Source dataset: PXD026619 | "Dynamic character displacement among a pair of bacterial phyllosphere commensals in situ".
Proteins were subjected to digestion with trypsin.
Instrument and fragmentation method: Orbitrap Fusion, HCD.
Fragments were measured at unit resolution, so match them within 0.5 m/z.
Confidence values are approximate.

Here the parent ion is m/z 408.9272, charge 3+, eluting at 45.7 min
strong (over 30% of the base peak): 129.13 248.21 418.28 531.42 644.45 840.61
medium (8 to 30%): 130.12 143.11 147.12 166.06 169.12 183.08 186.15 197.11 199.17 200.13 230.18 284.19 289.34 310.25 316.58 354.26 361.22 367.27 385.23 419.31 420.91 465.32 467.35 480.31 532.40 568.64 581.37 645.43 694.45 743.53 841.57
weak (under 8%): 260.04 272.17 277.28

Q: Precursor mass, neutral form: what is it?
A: 1223.760 Da, i.e. (m/z − 1.00728) × 3.

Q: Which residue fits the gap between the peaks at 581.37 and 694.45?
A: It works out to 113.08, which fits leucine or isoleucine (L/I) (residue mass 113.08).

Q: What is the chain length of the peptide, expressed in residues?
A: The peptide has 12 residues.

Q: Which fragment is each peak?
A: 129.13 -> y1-18, 147.12 -> y1, 183.08 -> b2-17, 200.13 -> b2, 230.18 -> y2-18, 248.21 -> y2, 361.22 -> y3, 367.27 -> b4-18, 385.23 -> b4, 418.28 -> y4, 419.31 -> y4+i, 420.91 -> y8^2, 465.32 -> b5-17, 480.31 -> b10-18^2, 531.42 -> y5, 532.40 -> y5+i, 581.37 -> b6, 644.45 -> y6, 645.43 -> y6+i, 694.45 -> b7, 743.53 -> y7, 840.61 -> y8, 841.57 -> y8+i

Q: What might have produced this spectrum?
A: AQGKPVLLGITK
P(correct): 99%
Next best: nothing close

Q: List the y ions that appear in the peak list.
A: y1, y2, y3, y4, y5, y6, y7 and y8.